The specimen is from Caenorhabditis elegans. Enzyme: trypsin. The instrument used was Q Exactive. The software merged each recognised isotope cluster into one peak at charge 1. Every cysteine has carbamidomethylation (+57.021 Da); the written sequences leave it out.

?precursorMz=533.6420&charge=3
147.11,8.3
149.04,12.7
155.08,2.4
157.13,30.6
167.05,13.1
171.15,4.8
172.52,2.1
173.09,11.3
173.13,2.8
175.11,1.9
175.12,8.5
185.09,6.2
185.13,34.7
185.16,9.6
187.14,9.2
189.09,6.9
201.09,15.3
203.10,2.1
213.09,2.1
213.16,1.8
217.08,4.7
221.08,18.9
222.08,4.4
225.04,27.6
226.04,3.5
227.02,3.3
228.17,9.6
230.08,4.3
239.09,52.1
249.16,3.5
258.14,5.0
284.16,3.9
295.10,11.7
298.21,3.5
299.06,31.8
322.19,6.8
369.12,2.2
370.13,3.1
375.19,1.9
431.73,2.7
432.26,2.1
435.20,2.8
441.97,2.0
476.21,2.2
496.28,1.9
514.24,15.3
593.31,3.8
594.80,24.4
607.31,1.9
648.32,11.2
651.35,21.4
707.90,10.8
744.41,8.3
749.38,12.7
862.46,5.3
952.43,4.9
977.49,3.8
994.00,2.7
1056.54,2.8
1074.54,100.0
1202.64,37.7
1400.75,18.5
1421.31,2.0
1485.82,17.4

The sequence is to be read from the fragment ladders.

The precursor appears at m/z 533.6420 with charge 3+; its neutral mass is 1597.904 Da.

y-ion ladder, read starting at the C-terminus, from H2O plus a proton (19.018):
y1 147.11: +128.09 = K
y3 432.26: +285.15 = a gap that could be E + R, or V + W
y5 648.32: +216.06 = a gap that could be D + T, or E + S
y6 749.38: +101.06 = T
y7 862.46: +113.08 = L/I
y8 977.49: +115.03 = D
y9 1074.54: +97.05 = P
y10 1202.64: +128.10 = K
y 1485.82: +283.18 = an open gap
From the last y ion up to MH+: 113.09 = L/I

Take a proton (1.007) as the start and read the b series from the N-terminus:
b2 185.13: +184.12 = a gap that could be A + L/I
b3 298.21: +113.08 = L/I

The complement of y 1485.82 lies 71.03 from b 185.13: A
The complement of y 1202.64 lies 99.07 from b 298.21: V

Partial sequence: LALVKPDLT<gap 216.06><gap 285.15>K. Mass does not tell L from I, so L stands for either.

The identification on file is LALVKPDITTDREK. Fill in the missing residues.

TD accounts for the 216.06 gap (calc. 216.075).
RE accounts for the 285.15 gap (calc. 285.144).
The whole peptide comes to 1597.904 Da, against 1597.904 measured.

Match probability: 99%
Peak assignments: 147.11 y1 | 157.13 a2 | 175.11 TT-28 internal | 185.09 PD-28 internal | 185.13 b2 | 185.16 LV-28 internal | 189.09 TD-28 internal | 203.10 TT internal | 213.09 PD internal | 213.16 LV internal | 217.08 TD internal | 228.17 VK internal | 258.14 y2-18 | 298.21 b3 | 375.19 y6(2+) | 431.73 y7(2+) | 432.26 y3 | 593.31 y10-17(2+) | 648.32 y5 | 651.35 y11(2+) | 707.90 y12(2+) | 749.38 y6 | 862.46 y7 | 977.49 y8 | 1056.54 y9-18 | 1074.54 y9 | 1202.64 y10 | 1485.82 y13